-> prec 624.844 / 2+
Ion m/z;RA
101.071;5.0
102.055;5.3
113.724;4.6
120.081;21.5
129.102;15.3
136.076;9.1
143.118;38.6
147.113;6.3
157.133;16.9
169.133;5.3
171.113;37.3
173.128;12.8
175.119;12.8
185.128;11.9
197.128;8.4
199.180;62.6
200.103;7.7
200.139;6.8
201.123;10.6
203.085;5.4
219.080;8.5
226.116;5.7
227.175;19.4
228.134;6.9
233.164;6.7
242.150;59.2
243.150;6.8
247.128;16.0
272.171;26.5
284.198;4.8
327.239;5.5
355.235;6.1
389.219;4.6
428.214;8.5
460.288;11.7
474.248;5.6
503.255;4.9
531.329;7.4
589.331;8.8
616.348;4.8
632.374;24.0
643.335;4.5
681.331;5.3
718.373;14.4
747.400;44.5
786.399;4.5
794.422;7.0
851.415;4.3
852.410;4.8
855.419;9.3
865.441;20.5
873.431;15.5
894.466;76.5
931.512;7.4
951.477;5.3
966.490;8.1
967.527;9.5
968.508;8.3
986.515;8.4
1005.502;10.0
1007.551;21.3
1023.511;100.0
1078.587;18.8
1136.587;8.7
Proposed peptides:
* GIALFDTATAIR 0.90
Mods: none; Molecular formula: C56H93N15O17; Calculated monoisotopic mass: 1247.6874 Da; Bonds covered: 8 of 11; Neutral mass: 1247.673 Da; Residues the ladder does not order: G1-I2, T9-I11
Fragment annotation:
175.119	y1
460.288	y4
531.329	y5
632.374	y6
747.400	y7
894.466	y8
1007.551	y9
1078.587	y10
171.113	b2
242.150	b3
355.235	b4
718.373	b7
143.118	a2
327.239	a4
157.133	int(IA-CO)
185.128	int(IA)
120.081	immonium F

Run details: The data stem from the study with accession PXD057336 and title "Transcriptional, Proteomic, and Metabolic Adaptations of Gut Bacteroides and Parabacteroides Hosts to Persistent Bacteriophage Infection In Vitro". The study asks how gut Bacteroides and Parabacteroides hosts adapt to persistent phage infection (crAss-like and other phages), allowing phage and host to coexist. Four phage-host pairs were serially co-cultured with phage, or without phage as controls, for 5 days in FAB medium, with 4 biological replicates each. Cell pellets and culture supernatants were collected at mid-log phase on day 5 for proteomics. Digest: trypsin. Instrument and fragmentation method: Orbitrap Exploris 480, HCD.